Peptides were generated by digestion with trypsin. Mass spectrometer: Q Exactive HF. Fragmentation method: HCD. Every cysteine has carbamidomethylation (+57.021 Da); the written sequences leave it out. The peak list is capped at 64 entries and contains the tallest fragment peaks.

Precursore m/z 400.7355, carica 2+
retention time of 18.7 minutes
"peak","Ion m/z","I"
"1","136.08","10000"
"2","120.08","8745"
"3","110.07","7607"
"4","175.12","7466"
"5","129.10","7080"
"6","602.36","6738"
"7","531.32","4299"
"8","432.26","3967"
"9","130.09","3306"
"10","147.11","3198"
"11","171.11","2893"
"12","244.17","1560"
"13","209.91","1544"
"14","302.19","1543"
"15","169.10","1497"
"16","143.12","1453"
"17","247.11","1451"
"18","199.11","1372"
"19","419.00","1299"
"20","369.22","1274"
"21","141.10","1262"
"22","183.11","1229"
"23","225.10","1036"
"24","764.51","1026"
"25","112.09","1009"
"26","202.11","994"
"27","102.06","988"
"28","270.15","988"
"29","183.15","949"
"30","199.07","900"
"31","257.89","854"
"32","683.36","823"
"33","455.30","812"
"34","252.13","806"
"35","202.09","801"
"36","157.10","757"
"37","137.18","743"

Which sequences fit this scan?
TPAVGSLR
Estimated probability: 0.98

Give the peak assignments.
175.12 (y1); 602.36 (y6); 531.32 (y5); 432.26 (y4); 171.11 (a2); 199.11 (b2); 369.22 (b4); 112.09 (imm R-NH3); 270.15 (b3); 252.13 (b3-H2O)

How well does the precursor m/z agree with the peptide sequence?
Theoretical m/z = 400.7349, thus error = +1.6 ppm.

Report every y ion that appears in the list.
y1, y4, y5 and y6.

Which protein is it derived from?
Mechanosensitive ion channel MscS domain-containing protein (PHATRDRAFT_44310, B7FTN4), residues 81 to 88.